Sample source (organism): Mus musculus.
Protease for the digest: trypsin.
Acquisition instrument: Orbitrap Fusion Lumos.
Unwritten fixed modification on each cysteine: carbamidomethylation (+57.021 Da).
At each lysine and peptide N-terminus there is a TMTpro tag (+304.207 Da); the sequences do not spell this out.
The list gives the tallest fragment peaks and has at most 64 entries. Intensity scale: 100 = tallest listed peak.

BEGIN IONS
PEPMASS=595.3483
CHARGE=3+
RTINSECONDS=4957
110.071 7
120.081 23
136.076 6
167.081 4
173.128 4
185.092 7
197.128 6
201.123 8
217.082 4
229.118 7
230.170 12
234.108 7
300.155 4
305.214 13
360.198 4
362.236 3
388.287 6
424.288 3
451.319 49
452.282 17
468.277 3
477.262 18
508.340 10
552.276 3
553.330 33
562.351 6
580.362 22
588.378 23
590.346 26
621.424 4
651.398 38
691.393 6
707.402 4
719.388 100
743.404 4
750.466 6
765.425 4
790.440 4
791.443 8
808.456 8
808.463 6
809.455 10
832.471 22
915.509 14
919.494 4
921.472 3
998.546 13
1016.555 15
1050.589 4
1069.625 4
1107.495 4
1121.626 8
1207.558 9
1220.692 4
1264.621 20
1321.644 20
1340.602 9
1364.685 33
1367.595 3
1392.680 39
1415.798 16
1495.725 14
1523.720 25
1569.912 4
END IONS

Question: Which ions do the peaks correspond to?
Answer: y1 (451.32), y2 (580.36), y3 (651.40), y4 (750.47), b1 (362.24), b2 (477.26), b3 (590.35), b4 (719.39), b5 (832.47), b6-H2O (915.51), b7-H2O (1016.56), a3 (562.35), a4 (691.39), int(VAE) (300.16), cleaved tag (305.21)

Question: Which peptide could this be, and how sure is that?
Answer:
1. GDLELTTVAEK, 99%